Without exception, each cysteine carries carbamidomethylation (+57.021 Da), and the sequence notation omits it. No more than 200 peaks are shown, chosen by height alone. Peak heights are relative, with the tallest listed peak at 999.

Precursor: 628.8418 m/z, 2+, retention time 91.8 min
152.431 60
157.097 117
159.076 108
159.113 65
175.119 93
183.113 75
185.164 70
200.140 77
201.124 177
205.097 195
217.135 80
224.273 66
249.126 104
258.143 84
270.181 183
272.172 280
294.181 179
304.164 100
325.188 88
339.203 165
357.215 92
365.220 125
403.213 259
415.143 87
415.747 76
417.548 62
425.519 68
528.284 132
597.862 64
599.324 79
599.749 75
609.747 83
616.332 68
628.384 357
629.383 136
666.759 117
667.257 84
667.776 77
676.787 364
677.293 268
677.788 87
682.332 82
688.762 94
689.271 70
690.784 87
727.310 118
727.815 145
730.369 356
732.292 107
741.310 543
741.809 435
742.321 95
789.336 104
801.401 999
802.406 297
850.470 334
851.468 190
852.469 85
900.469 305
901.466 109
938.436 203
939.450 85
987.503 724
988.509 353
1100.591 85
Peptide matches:
  GVISVANNVMPR: almost certain
Chemical formula: C53H93N17O16S
Calculated mass: 1255.6707 Da
Mass error: -1.3 ppm
From protein: 4-hydroxy-tetrahydrodipicolinate synthase (dapA, O67216)
Location: 201-212
Protein's organism: Aquifex aeolicus
Precursor neutral mass: 1255.669 Da
Order taken from the database: G1-V2, N8-V9
Matched peaks: 801.401 = y7 | 987.503 = y9 | 730.369 = y6 | 988.509 = y9+i | 900.469 = y8 | 802.406 = y7+i | 272.172 = y2 | 403.213 = y3 | 270.181 = b3 | 201.124 = internal IS | 339.203 = b4-H2O | 157.097 = b2 | 901.466 = y8+i | 175.119 = y1 | 357.215 = b4 | 1100.591 = y10 | 258.143 = internal SVA | 183.113 = internal IS-H2O | 616.332 = y5

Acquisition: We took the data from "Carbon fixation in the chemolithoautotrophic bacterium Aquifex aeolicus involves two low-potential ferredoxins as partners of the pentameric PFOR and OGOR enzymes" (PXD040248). The sample was taken from Aquifex aeolicus. The peptides result from digestion with trypsin. Acquisition: HCD on Q Exactive.